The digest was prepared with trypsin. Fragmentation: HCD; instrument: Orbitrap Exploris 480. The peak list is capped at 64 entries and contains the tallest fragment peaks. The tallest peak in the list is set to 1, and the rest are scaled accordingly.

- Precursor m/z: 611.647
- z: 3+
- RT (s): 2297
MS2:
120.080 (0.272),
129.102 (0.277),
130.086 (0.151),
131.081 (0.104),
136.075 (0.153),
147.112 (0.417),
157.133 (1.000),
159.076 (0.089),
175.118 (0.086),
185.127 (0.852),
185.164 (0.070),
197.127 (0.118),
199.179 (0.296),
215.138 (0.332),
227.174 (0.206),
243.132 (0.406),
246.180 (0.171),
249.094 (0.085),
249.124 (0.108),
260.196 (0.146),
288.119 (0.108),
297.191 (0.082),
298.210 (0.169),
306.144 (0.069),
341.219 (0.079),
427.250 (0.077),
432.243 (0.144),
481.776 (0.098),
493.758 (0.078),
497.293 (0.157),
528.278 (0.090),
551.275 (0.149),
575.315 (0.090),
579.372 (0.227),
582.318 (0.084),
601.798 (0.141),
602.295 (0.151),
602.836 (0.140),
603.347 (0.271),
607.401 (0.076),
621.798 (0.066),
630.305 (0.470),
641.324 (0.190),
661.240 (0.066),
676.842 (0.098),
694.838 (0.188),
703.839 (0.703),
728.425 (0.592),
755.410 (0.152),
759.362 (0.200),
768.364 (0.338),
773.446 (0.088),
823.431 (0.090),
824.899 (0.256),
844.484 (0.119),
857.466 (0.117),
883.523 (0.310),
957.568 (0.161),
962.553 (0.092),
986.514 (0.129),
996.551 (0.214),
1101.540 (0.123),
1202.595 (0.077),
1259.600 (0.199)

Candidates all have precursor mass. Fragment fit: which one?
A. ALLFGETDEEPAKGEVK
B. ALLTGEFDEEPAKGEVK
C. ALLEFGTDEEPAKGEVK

C.

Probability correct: 99%
Matched peaks: 120.080: imm(F) | 129.102: y(1)-H2O | 130.086: y(1)-NH3 | 131.081: internal-GT-CO | 147.112: y(1) | 157.133: a(2) | 159.076: internal-GT | 185.127: b(2) | 199.179: internal-LL-CO | 215.138: internal-LE-CO | 227.174: internal-LL | 243.132: internal-LE | 246.180: y(2) | 297.191: internal-PAK | 298.210: b(3) | 306.144: internal-FGT | 427.250: b(4) | 432.243: y(4) | 493.758: y(9)(2+) | 551.275: y(10)(2+) | 582.318: internal-PAKGEV | 601.798: y(11)(2+) | 602.295: y(11)(2+)+i | 621.798: y(12)-NH3(2+) | 630.305: y(12)(2+) | 694.838: y(13)-H2O(2+) | 703.839: y(13)(2+) | 728.425: y(7) | 759.362: y(14)-H2O(2+) | 768.364: y(14)(2+) | 824.899: y(15)(2+) | 857.466: y(8) | 986.514: y(9) | 1101.540: y(10) | 1202.595: y(11) | 1259.600: y(12)